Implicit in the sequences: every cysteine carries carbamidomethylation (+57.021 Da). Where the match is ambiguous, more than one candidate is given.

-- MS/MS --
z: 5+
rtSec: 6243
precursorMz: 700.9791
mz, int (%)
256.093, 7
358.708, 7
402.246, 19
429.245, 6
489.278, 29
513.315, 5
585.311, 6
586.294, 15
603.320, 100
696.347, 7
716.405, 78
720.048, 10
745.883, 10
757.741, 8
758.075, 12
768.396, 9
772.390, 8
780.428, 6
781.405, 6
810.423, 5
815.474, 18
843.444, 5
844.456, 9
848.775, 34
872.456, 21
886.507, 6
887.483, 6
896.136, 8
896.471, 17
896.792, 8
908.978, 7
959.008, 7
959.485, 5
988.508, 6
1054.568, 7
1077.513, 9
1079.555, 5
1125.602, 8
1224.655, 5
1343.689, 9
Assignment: AGIPHSSPQMAKWVAGAVRNVLGTDAAVLNSGGIR
Confidence: 75%
Next best: AGIPHASPQM[+15.9949]AKWVAGAVRNVLGTDAAVLNSGGIR, 15%
Neutral mass: 3499.859 Da
Assigned peaks, assuming the first:
402.25: y4
489.28: y5
603.32: y6
716.41: y7
358.71: y7^2
815.47: y8
886.51: y9
1077.51: b11
696.35: b13^2
745.88: b14^2
781.41: b15^2
720.05: b21^3
757.74: b22^3
848.78: b25^3
872.46: b26^3
1343.69: b27^2
896.14: b27^3
585.31: y6-H2O
586.29: y6-NH3
1054.57: y11-H2O
772.39: b15-H2O^2
758.08: b22^3 iso1
896.47: b27^3 iso1

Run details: Source species: Myxococcus xanthus DK 1622. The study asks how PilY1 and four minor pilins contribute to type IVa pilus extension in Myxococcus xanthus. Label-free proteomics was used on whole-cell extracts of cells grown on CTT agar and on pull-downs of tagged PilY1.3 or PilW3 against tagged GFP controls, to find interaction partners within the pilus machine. Sample conditions: strain: DK1622 derivative. Proteolysis: trypsin. Instrument for these spectra: Q Exactive.